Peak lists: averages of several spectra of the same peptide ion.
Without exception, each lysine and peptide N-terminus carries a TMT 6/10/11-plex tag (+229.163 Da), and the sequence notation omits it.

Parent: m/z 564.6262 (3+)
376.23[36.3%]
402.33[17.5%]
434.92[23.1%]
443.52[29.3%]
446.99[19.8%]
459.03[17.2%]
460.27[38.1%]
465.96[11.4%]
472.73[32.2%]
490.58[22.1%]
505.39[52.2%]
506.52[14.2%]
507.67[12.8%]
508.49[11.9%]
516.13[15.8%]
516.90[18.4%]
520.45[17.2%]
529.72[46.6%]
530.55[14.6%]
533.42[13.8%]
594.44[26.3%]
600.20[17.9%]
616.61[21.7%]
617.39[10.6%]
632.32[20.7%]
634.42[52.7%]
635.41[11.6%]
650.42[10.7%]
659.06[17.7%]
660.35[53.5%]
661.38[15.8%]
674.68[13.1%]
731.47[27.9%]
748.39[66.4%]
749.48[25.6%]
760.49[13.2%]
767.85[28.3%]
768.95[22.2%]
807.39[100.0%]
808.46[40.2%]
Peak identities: 376.23: y1; 505.39: y2; 634.42: y3; 748.39: y4; 443.52: y5(2+); 516.90: y6(2+); 460.27: b2; 660.35: b4; 807.39: b5; 472.73: b6(2+); 529.72: b7(2+); 594.44: b8(2+); 659.06: b9(2+); 632.32: a4; 506.52: y2 iso1; 635.41: y3 iso1; 661.38: b4 iso1; 749.48: y4 iso1; 808.46: b5 iso1
Call: DDSIFHNEEK
Reliability: 99%
Mods: only the fixed ones
Calculated monoisotopic mass: 1690.8568 Da

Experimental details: Sample source (organism): Zea mays. Fragmented by CID. Fragment tolerance: 0.5 m/z.